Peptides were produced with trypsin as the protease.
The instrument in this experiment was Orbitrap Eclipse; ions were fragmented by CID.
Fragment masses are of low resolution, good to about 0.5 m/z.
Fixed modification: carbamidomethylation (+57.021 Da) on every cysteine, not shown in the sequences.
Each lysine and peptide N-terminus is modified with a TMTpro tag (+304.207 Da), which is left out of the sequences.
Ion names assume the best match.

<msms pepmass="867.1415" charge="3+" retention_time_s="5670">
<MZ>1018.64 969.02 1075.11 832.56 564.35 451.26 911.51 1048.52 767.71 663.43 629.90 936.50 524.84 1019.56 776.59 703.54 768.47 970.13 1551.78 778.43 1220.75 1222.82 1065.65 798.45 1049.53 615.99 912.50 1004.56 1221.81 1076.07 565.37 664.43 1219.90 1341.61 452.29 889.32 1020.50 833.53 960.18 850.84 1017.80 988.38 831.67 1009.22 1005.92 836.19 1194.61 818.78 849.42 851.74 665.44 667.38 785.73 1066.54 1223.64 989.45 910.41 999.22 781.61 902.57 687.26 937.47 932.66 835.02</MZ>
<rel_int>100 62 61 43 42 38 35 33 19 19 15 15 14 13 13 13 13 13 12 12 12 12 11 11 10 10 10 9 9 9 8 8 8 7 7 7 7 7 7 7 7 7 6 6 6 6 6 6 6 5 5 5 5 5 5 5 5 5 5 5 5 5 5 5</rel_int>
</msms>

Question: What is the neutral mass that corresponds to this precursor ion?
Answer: Neutral mass: 2598.403 Da; formula: (m/z − 1.00728) × 3.

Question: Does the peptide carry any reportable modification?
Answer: No, there is none to report.

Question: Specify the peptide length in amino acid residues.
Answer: Residue count: 17.

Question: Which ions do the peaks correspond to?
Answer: 451.26 = y1, 452.29 = b1, 524.84 = b6++, 564.35 = y2, 565.37 = y2 M+1, 629.90 = b8++, 663.43 = y3, 664.43 = y3 M+1, 667.38 = b3, 703.54 = b9++, 776.59 = y11++, 778.43 = y4, 798.45 = b4, 832.56 = b11++, 902.57 = b13-H2O++, 911.51 = b13++ or b5, 936.50 = y6, 937.47 = y6 M+1, 969.02 = b14++, 1018.64 = b15++, 1048.52 = b6, 1049.53 = b6 M+1, 1065.65 = y7, 1066.54 = y7 M+1, 1194.61 = y8, 1341.61 = y9, 1551.78 = y11

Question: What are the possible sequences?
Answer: FSQMLHPIFEEASDVIK, 0.99

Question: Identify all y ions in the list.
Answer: y1, y2, y3, y4, y6, y7, y8, y9 and y11.